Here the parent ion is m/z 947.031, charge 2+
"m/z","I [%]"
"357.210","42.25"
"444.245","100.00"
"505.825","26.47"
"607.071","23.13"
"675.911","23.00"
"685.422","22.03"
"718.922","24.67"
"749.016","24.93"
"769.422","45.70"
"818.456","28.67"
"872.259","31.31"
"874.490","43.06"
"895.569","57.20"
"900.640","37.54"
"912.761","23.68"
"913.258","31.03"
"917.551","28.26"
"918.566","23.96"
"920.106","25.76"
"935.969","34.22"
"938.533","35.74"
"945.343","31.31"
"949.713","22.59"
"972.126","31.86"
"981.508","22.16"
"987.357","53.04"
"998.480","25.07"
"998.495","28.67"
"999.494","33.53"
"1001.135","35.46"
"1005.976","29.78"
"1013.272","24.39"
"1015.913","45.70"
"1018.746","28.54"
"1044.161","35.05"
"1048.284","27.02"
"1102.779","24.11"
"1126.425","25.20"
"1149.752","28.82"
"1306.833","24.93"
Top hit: HMESRIMIPLKISPLQ
Probability: 90%
Other contenders: n/a
PTMs: none; Chemical formula: C84H145N23O22S2; Protein: Protein NipSnap homolog 1 (Nipsnap1, O55125); Protein positions: 269-284; Order not fixed by the main ion series: H1-I8, P9-L10, K11-I12, P14-Q16
Fragment ions: y4 at 444.245; y8 at 895.569; y3 at 357.210; b8 isotope at 999.494; b8 at 998.495; y6 at 685.422

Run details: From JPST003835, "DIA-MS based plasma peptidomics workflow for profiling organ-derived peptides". Taxonomy: Mus musculus. No enzymatic digestion preceded the measurement of these peptides. Data acquired on timsTOF HT.